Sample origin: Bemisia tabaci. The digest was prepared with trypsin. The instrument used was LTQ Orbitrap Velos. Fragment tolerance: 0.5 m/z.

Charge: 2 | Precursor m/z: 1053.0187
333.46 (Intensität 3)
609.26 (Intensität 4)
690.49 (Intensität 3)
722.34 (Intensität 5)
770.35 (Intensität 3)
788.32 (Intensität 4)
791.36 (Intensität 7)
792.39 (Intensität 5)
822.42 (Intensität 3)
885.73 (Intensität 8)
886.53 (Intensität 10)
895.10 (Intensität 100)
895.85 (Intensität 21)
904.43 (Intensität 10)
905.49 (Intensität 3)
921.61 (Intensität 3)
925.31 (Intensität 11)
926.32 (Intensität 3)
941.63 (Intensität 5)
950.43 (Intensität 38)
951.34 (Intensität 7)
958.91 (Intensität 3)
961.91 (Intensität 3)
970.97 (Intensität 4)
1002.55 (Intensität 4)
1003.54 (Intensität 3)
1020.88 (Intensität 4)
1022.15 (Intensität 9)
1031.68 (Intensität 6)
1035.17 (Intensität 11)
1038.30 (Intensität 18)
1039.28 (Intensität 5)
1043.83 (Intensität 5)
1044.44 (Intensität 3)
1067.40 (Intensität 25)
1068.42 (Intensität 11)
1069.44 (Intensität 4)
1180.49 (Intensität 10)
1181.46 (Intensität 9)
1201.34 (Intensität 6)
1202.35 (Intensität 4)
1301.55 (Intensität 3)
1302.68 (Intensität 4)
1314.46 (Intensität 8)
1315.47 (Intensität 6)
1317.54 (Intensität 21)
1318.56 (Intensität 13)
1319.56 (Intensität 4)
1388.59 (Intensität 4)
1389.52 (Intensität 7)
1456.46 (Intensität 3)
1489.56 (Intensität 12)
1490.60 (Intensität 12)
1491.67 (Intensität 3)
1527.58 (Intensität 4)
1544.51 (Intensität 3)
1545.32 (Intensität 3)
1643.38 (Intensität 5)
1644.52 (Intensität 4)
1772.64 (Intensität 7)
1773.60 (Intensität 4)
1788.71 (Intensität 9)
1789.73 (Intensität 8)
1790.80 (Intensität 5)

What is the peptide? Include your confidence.
#1 TSQPSDTAHIYLTEVESVK - confident, 99%

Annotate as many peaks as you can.
788.32 -> b8, 791.36 -> y7, 895.10 -> y16^2+, 904.43 -> y8, 905.49 -> y8 isotope, 925.31 -> b9, 926.32 -> b9 isotope, 950.43 -> y17-18^2+, 958.91 -> y17^2+, 1002.55 -> y18^2+, 1038.30 -> b10, 1039.28 -> b10 isotope, 1043.83 -> p-18^2+, 1067.40 -> y9, 1068.42 -> y9 isotope, 1180.49 -> y10, 1201.34 -> b11, 1202.35 -> b11 isotope, 1314.46 -> b12, 1315.47 -> b12 isotope, 1317.54 -> y11, 1318.56 -> y11 isotope, 1388.59 -> y12, 1489.56 -> y13, 1490.60 -> y13 isotope, 1527.58 -> b14-17, 1544.51 -> b14, 1545.32 -> b14 isotope, 1772.64 -> b16, 1773.60 -> b16 isotope, 1788.71 -> y16, 1789.73 -> y16 isotope

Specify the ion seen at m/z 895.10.
That's y16^2+ at m/z 895.10, in other words the last 16 residues (PSDTAHIYLTEVESVK), charge 2+.

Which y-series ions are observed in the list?
y7, y8, y9, y10, y11, y12, y13, y16, y17 and y18.

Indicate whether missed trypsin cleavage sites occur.
None present.